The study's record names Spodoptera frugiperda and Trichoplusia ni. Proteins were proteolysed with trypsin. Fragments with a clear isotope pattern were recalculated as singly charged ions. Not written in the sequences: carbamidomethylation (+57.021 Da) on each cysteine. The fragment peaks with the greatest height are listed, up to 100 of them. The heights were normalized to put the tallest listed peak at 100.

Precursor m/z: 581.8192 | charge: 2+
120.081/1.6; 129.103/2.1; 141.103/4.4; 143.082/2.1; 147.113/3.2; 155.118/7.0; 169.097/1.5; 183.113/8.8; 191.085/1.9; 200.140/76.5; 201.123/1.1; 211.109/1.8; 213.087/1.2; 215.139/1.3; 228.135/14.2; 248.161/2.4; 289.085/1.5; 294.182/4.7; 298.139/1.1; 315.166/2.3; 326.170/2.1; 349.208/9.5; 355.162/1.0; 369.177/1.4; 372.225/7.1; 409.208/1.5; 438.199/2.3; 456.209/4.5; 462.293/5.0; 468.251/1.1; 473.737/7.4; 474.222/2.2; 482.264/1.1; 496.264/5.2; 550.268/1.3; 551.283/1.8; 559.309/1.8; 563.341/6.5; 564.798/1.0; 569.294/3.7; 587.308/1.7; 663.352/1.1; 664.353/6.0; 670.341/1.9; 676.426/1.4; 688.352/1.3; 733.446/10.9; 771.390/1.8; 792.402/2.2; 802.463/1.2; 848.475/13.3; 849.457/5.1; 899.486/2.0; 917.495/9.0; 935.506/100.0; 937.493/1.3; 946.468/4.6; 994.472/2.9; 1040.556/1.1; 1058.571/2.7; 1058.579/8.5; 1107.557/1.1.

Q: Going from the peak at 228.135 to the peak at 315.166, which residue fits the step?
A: The residue matching the gap of 87.031 is serine (S), residue mass 87.032.

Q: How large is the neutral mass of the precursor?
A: (m/z − 1.00728) × 2 = 1161.624 Da.

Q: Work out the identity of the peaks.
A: 147.113 [y1]; 248.161 [y2]; 349.208 [y3]; 462.293 [y4]; 563.341 [y5]; 676.426 [y6]; 733.446 [y7]; 848.475 [y8]; 935.506 [y9]; 228.135 [b2]; 315.166 [b3]; 129.103 [y1-H2O]; 917.495 [y9-H2O]; 211.109 [b2-NH3]; 298.139 [b3-NH3]; 200.140 [a2]; 183.113 [internal IS-H2O]; 201.123 [internal IS]; 215.139 [internal LT]

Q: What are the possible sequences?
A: NISN(+0.98)GLTITTK, very strong, 99%

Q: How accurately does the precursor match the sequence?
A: The calculated value is m/z 581.8193, and the resulting error is -0.2 ppm.

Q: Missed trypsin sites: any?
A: None.

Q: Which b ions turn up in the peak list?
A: b2 and b3.